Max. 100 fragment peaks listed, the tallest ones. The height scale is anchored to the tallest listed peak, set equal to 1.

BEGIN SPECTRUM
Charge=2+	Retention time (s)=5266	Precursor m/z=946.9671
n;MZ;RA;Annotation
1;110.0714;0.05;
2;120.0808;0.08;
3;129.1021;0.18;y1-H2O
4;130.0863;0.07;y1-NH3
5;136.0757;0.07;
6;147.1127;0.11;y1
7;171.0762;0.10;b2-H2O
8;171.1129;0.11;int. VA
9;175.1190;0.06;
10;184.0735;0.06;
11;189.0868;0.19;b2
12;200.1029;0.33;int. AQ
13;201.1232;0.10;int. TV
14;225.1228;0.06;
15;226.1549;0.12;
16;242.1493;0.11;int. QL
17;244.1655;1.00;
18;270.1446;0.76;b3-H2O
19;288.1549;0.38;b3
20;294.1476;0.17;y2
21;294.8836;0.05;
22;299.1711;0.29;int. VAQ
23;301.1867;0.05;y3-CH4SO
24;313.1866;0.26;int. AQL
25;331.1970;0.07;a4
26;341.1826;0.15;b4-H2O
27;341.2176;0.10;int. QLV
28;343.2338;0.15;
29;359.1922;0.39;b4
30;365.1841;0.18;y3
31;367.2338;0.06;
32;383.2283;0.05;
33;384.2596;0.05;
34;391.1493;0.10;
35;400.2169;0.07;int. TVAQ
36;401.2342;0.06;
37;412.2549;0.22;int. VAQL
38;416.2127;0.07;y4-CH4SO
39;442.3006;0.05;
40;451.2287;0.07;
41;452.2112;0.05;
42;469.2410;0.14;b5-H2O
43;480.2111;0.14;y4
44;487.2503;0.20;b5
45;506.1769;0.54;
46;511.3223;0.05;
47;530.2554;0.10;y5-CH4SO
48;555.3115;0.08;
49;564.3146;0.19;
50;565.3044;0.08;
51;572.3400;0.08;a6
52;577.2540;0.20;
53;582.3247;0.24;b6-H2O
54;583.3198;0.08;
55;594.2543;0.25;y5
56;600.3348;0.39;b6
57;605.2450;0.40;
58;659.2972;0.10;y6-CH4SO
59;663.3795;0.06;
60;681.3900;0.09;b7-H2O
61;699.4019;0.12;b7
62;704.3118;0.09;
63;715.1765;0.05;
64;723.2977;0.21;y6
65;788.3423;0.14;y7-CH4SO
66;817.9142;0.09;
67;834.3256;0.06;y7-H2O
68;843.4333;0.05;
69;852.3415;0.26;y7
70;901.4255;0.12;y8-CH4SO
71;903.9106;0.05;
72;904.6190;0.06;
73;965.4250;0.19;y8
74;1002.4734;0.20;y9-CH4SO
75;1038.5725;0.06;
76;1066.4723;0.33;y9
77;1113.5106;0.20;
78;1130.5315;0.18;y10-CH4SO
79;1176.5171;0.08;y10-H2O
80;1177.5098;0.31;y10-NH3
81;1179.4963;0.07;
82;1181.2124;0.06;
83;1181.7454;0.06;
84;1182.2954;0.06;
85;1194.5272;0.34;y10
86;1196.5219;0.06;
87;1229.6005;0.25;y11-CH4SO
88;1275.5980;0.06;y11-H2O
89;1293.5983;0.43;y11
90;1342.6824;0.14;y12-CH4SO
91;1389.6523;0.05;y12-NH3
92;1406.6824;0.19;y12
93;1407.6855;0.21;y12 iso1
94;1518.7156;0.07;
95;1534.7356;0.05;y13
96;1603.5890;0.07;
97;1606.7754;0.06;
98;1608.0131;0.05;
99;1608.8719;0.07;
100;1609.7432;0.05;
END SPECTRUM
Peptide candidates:
1. STVAQLVQTLEENDAM[Oxidation]K - high, 99%
Modifications: oxidation on M16
Monoisotopic mass: 1891.9197 Da
Error: -0.0 ppm
Cleavages seen: 15 of 16
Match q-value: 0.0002
From protein: ATP synthase subunit alpha (A0A0F7SX45)
Position in protein: 245-261
Measured neutral mass: 1891.920 Da

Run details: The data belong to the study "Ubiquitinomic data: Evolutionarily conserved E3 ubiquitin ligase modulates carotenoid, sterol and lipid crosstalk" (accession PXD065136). Taxon: Phaffia rhodozyma. Sample conditions: strain: CBS 6938; genotype: wild type; material: cells; time: 12 h culture; extract: K-ε-GG ubiquitin remnant peptide enrichment. enzyme=trypsin. MS instrument: Q Exactive HF-X | fragmentation: HCD.